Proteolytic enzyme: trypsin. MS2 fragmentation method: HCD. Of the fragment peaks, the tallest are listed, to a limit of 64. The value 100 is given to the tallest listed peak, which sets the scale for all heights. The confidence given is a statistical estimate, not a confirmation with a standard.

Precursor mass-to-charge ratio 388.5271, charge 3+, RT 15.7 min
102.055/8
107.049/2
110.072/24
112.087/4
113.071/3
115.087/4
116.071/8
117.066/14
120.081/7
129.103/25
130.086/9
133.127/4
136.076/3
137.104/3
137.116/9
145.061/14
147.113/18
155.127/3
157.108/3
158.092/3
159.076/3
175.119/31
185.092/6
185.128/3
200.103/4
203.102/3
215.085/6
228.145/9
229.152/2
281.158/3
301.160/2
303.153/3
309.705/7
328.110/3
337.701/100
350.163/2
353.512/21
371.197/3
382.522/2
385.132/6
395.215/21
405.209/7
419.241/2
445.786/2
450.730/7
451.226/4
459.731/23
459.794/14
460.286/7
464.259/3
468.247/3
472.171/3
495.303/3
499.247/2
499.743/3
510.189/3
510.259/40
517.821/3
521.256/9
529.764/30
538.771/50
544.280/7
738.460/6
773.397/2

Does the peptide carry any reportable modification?
No modification to report.

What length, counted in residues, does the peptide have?
It contains 10 residues.

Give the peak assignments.
  102.055 imm(E)
  112.087 imm(R-NH3)
  117.066 a(2)+
  145.061 b(2)+
  157.108 y(1)-H2O+
  158.092 y(1)-NH3+
  159.076 internal-GT
  175.119 y(1)+
  281.158 y(4)++
  337.701 y(5)++
  382.522 p-H2O+++
  395.215 y(6)++
  405.209 y(3)+
  450.730 y(7)-H2O++
  451.226 y(7)-NH3++
  459.731 y(7)++
  472.171 b(5)-H2O+
  510.259 y(8)++
  529.764 y(9)-H2O++
  538.771 y(9)++
  544.280 y(4)-NH3+

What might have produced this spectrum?
SGTEDLRTER - confident, 99%

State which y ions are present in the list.
y1, y3, y4, y5, y6, y7, y8 and y9.

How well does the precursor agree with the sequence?
Against the calculated m/z of 388.5266, the error is +1.4 ppm.

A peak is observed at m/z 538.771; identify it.
m/z: 538.771 | Ion: y(9)++ | Description: the last 9 residues (GTEDLRTER), charge 2+